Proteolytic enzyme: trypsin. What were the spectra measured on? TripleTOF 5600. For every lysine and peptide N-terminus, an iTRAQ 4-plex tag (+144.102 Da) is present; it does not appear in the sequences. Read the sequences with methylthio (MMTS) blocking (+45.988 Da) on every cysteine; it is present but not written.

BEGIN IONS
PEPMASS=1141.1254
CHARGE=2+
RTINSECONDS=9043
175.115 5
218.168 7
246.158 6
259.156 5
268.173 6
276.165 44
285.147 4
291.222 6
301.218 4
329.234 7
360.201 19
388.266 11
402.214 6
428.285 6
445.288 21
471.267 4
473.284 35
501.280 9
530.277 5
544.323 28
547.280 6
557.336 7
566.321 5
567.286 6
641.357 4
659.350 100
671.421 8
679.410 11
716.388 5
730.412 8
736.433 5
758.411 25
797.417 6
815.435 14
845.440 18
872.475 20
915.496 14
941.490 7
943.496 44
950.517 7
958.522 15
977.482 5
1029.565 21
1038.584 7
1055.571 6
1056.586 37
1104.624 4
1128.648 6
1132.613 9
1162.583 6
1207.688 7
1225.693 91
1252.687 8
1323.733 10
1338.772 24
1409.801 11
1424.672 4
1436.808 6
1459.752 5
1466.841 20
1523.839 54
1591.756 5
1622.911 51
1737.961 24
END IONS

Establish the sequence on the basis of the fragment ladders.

Charge 2+ and m/z 1141.1254 put the neutral mass of the precursor at 2280.236 Da.

Series: y; read from: C-terminus; start: water plus a proton (19.018):
y2 276.165: +257.147 = perhaps R + T (order unknown)
y(n) 547.280: +271.115 = perhaps D + R (order unknown)
y(n) 845.440: +298.160 = a gap, not read here
y(n) 958.522: +113.082 = L/I
y(n) 1029.565: +71.043 = A
y(n) 1128.648: +99.083 = V
y(n) 1225.693: +97.045 = P
y(n) 1338.772: +113.079 = L/I
y(n) 1409.801: +71.029 = A
y(n) 1466.841: +57.040 = G
y(n) 1737.961: +271.120 = perhaps D + R (order unknown)
From: last y ion; to: whole peptide (MH+); difference: 543.28 = a gap, not read here

b series, reading in from the N-terminus, initial value a proton (1.007):
b1 246.158: +245.151 = T with the terminal +144.10
b(n) 360.201: +114.043 = a mass that would fit N, or G + G
b(n) 473.284: +113.083 = L/I
b(n) 544.323: +71.039 = A
b(n) 659.350: +115.027 = D
b(n) 758.411: +99.061 = V
b(n) 815.435: +57.024 = G
b(n) 872.475: +57.040 = G
b(n) 943.496: +71.021 = A
b(n) 1056.586: +113.090 = L/I
b(n) 1252.687: +196.101 = a gap, not read here
b(n) 1323.733: +71.046 = A
b(n) 1436.808: +113.075 = L/I

Sequence with mass gaps: T<gap 114.043>LADVGGALPVAL<gap 298.160><gap 271.115><gap 257.147>. Read L as L or I.

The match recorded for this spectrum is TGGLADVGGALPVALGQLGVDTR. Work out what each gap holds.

- GG: calculated 114.043, observed 114.043
- GQL: calculated 298.164, observed 298.160
- GVD: calculated 271.117, observed 271.115
- TR: calculated 257.149, observed 257.147
The whole peptide comes to 2280.256 Da, against 2280.236 measured.

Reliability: 0.99
Interpreted peaks: 246.16 is b1, 276.17 is y2, 360.20 is b3, 445.29 is a4, 473.28 is b4, 544.32 is b5, 547.28 is y5, 659.35 is b6, 758.41 is b7, 797.42 is b8-H2O, 815.44 is b8, 845.44 is y8, 872.48 is b9, 915.50 is a10, 941.49 is y9-NH3, 943.50 is b10, 958.52 is y9, 1029.57 is y10, 1038.58 is b11-H2O, 1056.59 is b11, 1128.65 is y11, 1132.61 is precursor-NH3++, 1207.69 is y12-H2O, 1225.69 is y12, 1252.69 is b13, 1323.73 is b14, 1338.77 is y13, 1409.80 is y14, 1436.81 is b15, 1466.84 is y15, 1523.84 is y16, 1622.91 is y17, 1737.96 is y18